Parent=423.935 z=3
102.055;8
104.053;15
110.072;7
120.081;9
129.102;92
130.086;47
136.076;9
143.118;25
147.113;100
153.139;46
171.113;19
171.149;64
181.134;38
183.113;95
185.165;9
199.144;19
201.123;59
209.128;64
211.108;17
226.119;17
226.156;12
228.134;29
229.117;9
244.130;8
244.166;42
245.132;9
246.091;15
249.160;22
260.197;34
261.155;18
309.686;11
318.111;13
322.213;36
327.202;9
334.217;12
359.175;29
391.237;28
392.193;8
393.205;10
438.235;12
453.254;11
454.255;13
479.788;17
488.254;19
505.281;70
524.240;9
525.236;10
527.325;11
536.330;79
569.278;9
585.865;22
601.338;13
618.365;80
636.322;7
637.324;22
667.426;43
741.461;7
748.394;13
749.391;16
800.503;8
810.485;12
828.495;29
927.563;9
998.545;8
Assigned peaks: {"147.113": "y1 +K", "244.166": "y2 +P", "479.788": "y9++", "536.330": "y10++ +I", "585.865": "y11++ +V", "199.144": "b2 +VV", "129.102": "y1-H2O", "130.086": "y1-NH3", "226.156": "y2-H2O", "181.134": "b2-H2O", "171.149": "a2"}
Sequences that fit:
* VVISIRGTLSPK	90%
Molecular formula: C57H104N16O16 | Monoisotopic mass: 1268.7816 Da | Protein: Diacylglycerol lipase-alpha (Dagla, Q6WQJ1) | Position in protein: 393-404 | Order not shown by the fragments: S4-S10

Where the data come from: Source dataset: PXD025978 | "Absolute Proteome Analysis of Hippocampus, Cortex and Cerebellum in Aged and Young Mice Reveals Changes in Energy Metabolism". Biological source: Mus musculus. Sample details: strain: C57BL/10J; extract: SDS lysate, MED FASP LysC and trypsin digest. The proteins had been digested by trypsin. Instrument: Q Exactive HF (fragmentation by HCD).